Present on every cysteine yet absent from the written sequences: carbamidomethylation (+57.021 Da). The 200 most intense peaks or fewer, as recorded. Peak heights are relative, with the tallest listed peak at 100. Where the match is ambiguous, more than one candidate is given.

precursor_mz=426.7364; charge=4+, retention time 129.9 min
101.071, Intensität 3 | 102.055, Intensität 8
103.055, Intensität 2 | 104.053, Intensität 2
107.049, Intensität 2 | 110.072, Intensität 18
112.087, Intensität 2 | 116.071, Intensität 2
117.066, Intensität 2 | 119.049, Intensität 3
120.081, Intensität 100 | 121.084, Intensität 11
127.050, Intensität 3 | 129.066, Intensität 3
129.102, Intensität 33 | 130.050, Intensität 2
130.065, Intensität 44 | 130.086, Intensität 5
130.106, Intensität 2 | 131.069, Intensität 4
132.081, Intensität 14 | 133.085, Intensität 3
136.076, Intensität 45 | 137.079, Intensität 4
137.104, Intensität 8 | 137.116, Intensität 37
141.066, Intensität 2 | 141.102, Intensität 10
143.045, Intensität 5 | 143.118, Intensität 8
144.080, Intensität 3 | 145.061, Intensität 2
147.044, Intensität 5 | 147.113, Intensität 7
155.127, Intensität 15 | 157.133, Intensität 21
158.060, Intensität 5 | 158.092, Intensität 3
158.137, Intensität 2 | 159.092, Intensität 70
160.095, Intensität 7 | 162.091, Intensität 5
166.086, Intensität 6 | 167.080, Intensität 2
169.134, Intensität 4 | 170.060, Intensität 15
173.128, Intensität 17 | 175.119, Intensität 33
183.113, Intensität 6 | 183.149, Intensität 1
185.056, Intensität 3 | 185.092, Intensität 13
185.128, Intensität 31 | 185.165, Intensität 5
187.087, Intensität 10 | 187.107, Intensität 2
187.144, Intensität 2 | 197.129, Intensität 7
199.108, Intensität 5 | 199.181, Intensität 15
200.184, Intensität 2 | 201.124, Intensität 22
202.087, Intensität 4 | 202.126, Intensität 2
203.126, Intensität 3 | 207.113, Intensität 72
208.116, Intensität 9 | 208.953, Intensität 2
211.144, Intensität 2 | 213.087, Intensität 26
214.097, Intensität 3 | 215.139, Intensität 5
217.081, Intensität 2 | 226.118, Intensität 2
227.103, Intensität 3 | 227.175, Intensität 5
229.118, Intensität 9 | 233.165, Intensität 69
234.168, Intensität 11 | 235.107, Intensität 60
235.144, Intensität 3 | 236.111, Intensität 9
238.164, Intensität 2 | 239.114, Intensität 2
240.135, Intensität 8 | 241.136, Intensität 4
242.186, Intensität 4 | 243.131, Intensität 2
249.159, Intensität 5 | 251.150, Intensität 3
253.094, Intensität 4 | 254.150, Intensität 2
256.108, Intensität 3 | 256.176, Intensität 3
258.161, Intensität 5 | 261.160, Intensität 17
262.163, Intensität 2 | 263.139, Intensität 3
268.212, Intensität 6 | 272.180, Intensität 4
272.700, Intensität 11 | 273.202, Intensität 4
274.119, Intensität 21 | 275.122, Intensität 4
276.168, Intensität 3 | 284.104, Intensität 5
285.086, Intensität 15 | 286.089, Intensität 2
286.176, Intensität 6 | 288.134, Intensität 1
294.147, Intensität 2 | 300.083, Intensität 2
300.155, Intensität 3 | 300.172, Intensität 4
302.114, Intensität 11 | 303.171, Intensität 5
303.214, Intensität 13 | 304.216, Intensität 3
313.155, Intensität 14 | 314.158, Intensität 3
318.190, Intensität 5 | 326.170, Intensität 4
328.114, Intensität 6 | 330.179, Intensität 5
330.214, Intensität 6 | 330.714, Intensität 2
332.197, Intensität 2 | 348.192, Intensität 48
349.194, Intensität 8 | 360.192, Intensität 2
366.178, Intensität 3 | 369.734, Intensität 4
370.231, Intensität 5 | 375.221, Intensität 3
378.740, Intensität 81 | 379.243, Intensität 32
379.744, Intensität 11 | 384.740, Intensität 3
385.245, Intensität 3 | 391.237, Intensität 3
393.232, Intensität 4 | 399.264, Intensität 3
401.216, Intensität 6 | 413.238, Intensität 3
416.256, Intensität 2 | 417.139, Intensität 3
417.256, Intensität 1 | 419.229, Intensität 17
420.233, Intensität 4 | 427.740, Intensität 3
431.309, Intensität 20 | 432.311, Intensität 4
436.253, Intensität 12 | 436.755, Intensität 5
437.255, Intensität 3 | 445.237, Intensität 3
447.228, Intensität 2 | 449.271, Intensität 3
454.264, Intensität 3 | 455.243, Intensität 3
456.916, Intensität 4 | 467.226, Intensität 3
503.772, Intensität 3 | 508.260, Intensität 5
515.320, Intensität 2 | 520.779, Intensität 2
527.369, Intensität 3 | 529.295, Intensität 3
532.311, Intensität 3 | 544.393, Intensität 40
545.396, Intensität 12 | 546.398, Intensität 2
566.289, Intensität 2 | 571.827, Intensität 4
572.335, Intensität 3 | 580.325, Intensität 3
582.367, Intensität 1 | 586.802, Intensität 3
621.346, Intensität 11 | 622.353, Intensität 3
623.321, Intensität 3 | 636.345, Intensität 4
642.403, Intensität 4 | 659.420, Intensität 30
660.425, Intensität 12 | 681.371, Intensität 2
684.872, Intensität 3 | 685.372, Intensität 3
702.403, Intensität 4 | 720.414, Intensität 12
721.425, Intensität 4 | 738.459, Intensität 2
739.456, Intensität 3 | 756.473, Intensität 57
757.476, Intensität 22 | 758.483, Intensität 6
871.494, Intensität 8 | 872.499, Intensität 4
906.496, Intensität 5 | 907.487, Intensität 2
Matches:
1. SFLALDWDPDLKKR [99%]
Precursor error: +7.2 ppm | Cleavages seen: 12 of 13 | Source protein: Ubiquitin carboxyl-terminal hydrolase 15 (USP15, Q9Y4E8) | Precursor neutral mass: 1702.916 Da
Matched peaks: 112.087 -> imm. R-NH3, 120.081 -> imm. F, 121.084 -> imm. F iso1, 157.133 -> internal LA-CO, 158.092 -> y1-NH3, 158.137 -> internal LA-CO iso1, 159.092 -> imm. W, 160.095 -> imm. W iso1, 175.119 -> y1, 185.092 -> internal DP-CO, 185.128 -> internal LA, 201.124 -> internal LD-CO, 202.126 -> internal LD-CO iso1, 207.113 -> a2, 208.116 -> a2 iso1, 213.087 -> internal DP, 229.118 -> internal LD, 233.165 -> internal FL-CO, 234.168 -> internal FL-CO iso1, 235.107 -> b2, 236.111 -> b2 iso1, 242.186 -> internal LK, 261.160 -> internal FL, 262.163 -> internal FL iso1, 272.700 -> y4^2, 273.202 -> y4^2 iso1, 274.119 -> internal DW-CO, 275.122 -> internal DW-CO iso1, 300.155 -> internal ALD, 302.114 -> internal DW, 303.214 -> y2, 304.216 -> y2 iso1, 326.170 -> internal PDL, 328.114 -> internal DPD, 330.179 -> b3-H2O, 330.214 -> y5^2, 330.714 -> y5^2 iso1, 332.197 -> internal FLA, 348.192 -> b3, 349.194 -> b3 iso1, 369.734 -> y6-H2O^2, 378.740 -> y6^2, 379.243 -> y6^2 iso1, 379.744 -> y6^2 iso2, 401.216 -> b4-H2O, 413.238 -> internal LALD, 417.139 -> internal DWD, 419.229 -> b4, 420.233 -> b4 iso1, 431.309 -> y3, 432.311 -> y3 iso1, 436.253 -> y7^2, 436.755 -> y7^2 iso1, 437.255 -> y7^2 iso2, 454.264 -> internal PDLK, 520.779 -> y8-NH3^2, 527.369 -> y4-NH3, 529.295 -> y8^2, 532.311 -> b5, 544.393 -> y4, 545.396 -> y4 iso1, 546.398 -> y4 iso2, 586.802 -> y9^2, 659.420 -> y5, 660.425 -> y5 iso1, 738.459 -> y6-H2O, 756.473 -> y6, 757.476 -> y6 iso1, 758.483 -> y6 iso2, 871.494 -> y7, 872.499 -> y7 iso1

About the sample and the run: Origin (species): Homo sapiens. Sample details: material: breast tumour tissue (FFPE) spiked with super-SILAC mix. The peptides result from digestion with trypsin. The experiment used HCD for fragmentation.